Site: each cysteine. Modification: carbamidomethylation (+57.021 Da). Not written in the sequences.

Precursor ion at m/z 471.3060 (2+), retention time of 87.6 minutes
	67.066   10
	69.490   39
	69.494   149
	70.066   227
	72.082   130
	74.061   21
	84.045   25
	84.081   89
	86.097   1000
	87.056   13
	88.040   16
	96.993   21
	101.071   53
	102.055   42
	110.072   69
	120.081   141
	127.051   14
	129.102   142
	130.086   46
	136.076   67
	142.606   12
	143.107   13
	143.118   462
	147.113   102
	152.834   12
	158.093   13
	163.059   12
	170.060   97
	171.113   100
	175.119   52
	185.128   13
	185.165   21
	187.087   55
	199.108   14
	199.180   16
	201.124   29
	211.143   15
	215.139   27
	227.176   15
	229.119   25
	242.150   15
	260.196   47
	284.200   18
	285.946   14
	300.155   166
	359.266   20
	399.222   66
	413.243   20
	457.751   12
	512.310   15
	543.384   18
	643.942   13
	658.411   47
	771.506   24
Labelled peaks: 147.113 = y1 +K | 260.196 = y2 +I | 359.266 = y3 +V | 543.384 = y5 +AI | 658.411 = y6 +N(+0.98) | 771.506 = y7 +L | 171.113 = b2 +GL | 284.200 = b3 +L | 399.222 = b4 +N(+0.98) | 129.102 = y1-18 | 130.086 = y1-17 | 143.118 = a2 | 185.128 = internal-AI | 199.180 = internal-LL-28 | 201.124 = internal-LN(+0.98)-28 | 227.176 = internal-LL | 229.119 = internal-LN(+0.98) | 300.155 = internal-LN(+0.98)A | 72.082 = immonium V | 84.081 = immonium K-17 | 86.097 = immonium L/I
Peptide: GLLN(+0.98)AIVIK
Probability correct: 99%
Alternatives: n/a
Modifications: deamidation on N4; Elemental formula: C44H80N10O12; Matched intensity: 66%; From protein: Ornithine aminotransferase, mitochondrial (OAT, P04181); Precursor neutral mass: 940.597 Da

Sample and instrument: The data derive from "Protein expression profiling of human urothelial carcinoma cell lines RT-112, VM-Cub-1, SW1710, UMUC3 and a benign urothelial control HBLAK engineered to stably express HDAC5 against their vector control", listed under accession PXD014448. The sample was sourced from Homo sapiens. The protease used was trypsin. Instrument: Q Exactive, HCD.